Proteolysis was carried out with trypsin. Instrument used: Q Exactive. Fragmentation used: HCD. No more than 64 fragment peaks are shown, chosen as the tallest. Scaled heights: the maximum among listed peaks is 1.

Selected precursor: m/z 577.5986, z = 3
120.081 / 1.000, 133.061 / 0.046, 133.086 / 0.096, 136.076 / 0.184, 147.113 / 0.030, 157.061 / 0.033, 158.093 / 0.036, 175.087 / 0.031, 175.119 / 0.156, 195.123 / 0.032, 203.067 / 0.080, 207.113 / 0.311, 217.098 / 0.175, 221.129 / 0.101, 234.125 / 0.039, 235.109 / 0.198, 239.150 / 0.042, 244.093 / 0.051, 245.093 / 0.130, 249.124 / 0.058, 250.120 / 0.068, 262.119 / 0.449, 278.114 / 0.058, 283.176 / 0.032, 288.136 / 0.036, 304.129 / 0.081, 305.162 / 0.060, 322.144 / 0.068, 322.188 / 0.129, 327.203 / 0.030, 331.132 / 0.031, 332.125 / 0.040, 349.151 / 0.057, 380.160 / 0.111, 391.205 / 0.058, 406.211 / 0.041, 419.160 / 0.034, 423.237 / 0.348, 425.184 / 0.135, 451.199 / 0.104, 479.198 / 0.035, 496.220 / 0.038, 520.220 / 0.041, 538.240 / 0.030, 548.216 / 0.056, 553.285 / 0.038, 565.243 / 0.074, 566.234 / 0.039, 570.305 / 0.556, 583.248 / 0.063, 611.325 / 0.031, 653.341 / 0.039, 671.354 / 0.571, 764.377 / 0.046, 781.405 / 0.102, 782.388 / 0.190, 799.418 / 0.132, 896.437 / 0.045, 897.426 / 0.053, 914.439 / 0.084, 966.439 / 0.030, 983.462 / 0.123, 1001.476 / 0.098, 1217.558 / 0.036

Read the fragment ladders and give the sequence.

The neutral mass is 1729.774 Da for the 3+ precursor at m/z 577.5986.

From a start of water plus a proton (19.018), the y ions read from the C-terminal end:
y1 175.119: +156.101 = R
y2 322.188: +147.069 = F
y3 423.237: +101.049 = T
y4 570.305: +147.068 = F
y5 671.354: +101.049 = T
y6 799.418: +128.064 = Q
y7 914.439: +115.021 = D
y8 1001.476: +87.037 = S
MH+ - last y ion: 729.31 = a gap of unknown composition

b series, reading in from the N-terminus, initial value a proton (1.007):
b2 262.119: +261.112 = perhaps F + N (order unknown)
b3 425.184: +163.065 = Y
b4 496.220: +71.036 = A
b5 583.248: +87.028 = S

Given the precursor mass, the b ion at 583.248 and the y ion at 1001.476 break bonds that are 147.06 apart: F

Sequence with mass gaps: (261.112 Da)YASFSDQTFTFR.

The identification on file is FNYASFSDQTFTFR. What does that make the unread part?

Gap 261.112 -> FN (261.111)
Total: 1729.774 Da calculated, 1729.774 Da from the precursor.

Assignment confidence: almost certain
Labelled peaks:
  175.119 y1
  322.188 y2
  423.237 y3
  570.305 y4
  671.354 y5
  799.418 y6
  914.439 y7
  1001.476 y8
  262.119 b2
  425.184 b3
  496.220 b4
  583.248 b5
  158.093 y1-NH3
  305.162 y2-NH3
  406.211 y3-NH3
  653.341 y5-H2O
  781.405 y6-H2O
  782.388 y6-NH3
  391.205 y6-H2O^2+
  896.437 y7-H2O
  983.462 y8-H2O
  1217.558 y10-H2O
  245.093 b2-NH3
  479.198 b4-NH3
  565.243 b5-H2O
  234.125 a2
  203.067 int(SD)
  207.113 int(YA-CO)
  221.129 int(TF-CO)
  235.109 int(YA)
  244.093 int(DQ)
  249.124 int(TF)
  250.120 int(NY-CO)
  278.114 int(NY)
  304.129 int(YAS-H2O)
  322.144 int(YAS)
  349.151 int(NYA)
  120.081 immonium F
  136.076 immonium Y